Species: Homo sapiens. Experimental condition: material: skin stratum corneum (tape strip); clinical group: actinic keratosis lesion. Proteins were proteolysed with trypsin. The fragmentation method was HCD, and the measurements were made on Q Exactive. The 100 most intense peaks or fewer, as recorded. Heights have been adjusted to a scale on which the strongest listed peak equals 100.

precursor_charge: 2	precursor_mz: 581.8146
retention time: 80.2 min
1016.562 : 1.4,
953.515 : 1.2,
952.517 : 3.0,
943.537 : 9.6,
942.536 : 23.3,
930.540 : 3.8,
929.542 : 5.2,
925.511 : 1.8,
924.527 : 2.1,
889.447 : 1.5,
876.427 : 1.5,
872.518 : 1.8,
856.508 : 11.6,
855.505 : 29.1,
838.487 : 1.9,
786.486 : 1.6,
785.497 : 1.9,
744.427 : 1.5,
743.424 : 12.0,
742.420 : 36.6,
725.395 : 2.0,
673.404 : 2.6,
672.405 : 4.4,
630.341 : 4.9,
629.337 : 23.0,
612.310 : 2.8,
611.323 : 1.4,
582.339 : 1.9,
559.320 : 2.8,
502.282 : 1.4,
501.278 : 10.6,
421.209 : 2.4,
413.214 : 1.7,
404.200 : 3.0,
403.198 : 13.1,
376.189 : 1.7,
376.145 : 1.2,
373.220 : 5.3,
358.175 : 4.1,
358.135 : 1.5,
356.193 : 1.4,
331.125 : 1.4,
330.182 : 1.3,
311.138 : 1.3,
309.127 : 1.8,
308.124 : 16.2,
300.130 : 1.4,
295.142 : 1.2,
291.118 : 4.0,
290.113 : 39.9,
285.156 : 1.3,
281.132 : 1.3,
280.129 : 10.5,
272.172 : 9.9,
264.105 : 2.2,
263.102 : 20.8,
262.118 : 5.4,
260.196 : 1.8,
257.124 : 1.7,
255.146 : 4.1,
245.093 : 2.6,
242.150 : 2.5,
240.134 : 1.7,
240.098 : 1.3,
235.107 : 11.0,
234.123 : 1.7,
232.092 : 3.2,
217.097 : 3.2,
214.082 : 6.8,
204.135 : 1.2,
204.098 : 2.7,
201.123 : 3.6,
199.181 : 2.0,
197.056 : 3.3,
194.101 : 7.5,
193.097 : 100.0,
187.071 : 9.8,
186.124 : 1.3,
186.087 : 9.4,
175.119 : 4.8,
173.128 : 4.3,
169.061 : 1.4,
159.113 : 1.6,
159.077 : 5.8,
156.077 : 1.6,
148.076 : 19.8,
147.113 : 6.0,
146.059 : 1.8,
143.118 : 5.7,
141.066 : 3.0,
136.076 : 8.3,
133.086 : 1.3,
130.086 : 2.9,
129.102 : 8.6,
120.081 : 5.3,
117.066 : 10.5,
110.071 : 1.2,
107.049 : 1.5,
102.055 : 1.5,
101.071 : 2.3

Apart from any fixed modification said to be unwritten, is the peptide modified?
Yes - carbamidomethylation on the N-terminus.

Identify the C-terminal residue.
R, that is, arginine.

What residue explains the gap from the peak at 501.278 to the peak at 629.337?
The two peaks differ by 128.059; this matches glutamine (Q), residue mass 128.059.

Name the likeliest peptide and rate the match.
{"[Carbamidomethyl]-YSILQQTPR": "85%"}

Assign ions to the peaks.
101.071 immonium Q, 136.076 immonium Y, 173.128 SI-CO internal, 175.119 y1, 193.097 a1, 194.101 a1 13C, 201.123 SI internal, 242.150 LQ internal, 255.146 y2-NH3, 257.124 QQ internal, 272.172 y2, 280.129 a2, 281.132 a2 13C, 290.113 b2-H2O, 291.118 b2-H2O 13C, 308.124 b2, 309.127 b2 13C, 356.193 y3-NH3, 358.175 QQT internal, 373.220 y3, 403.198 b3-H2O, 404.200 b3-H2O 13C, 421.209 b3, 501.278 y4, 502.282 y4 13C, 611.323 y5-H2O, 612.310 y5-NH3, 629.337 y5, 630.341 y5 13C, 725.395 y6-NH3, 742.420 y6, 743.424 y6 13C, 744.427 y6 13C2, 855.505 y7, 856.508 y7 13C, 924.527 y8-H2O, 925.511 y8-NH3, 942.536 y8, 943.537 y8 13C

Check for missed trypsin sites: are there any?
Missed cleavages: none.